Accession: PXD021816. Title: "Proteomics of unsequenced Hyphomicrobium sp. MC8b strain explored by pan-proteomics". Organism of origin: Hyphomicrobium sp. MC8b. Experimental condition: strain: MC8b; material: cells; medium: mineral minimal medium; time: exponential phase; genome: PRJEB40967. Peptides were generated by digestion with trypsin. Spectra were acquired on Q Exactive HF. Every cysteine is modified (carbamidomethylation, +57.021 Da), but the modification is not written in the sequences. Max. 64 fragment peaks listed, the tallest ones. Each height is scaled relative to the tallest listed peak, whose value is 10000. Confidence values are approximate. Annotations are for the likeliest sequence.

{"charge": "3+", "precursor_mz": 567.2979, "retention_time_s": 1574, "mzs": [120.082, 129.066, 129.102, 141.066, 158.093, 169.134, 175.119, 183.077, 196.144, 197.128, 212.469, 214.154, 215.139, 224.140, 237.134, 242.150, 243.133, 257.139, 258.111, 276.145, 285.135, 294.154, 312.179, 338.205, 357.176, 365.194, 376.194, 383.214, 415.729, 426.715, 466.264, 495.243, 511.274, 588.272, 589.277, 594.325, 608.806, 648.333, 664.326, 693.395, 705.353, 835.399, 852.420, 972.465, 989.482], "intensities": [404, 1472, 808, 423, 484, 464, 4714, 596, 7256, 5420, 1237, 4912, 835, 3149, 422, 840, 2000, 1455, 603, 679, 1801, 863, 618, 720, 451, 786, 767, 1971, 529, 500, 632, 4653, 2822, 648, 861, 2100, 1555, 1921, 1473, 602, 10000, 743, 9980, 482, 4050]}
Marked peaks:
175.119 → y1 +R
312.179 → y2 +H
383.214 → y3 +A
511.274 → y4 +Q
648.333 → y5 +H
705.353 → y6 +G
852.420 → y7 +F
426.715 → y7 2+
989.482 → y8 +H
495.243 → y8 2+
608.806 → y11 2+ +AGV
242.150 → b2 +QL
158.093 → y1-NH3
835.399 → y7-NH3
972.465 → y8-NH3
664.326 → y12-H2O 2+
224.140 → b2-H2O
338.205 → b3-NH3
466.264 → b4-H2O
594.325 → b6-H2O
693.395 → b7-H2O
415.729 → b8-H2O 2+
214.154 → a2
129.066 → internal-AG
215.139 → internal-LE-CO
237.134 → internal-VH
243.133 → internal-LE
257.139 → internal-HF-CO
258.111 → internal-EAG
285.135 → internal-HF
294.154 → internal-GVH
357.176 → internal-EAGV
365.194 → internal-AGVH
120.082 → imm(F)
Ranking: {"QLLEAGVHFGHQAHR": 0.99}
Chemical formula: C75H114N26O20
Explained intensity: 79%
Measured neutral mass: 1698.872 Da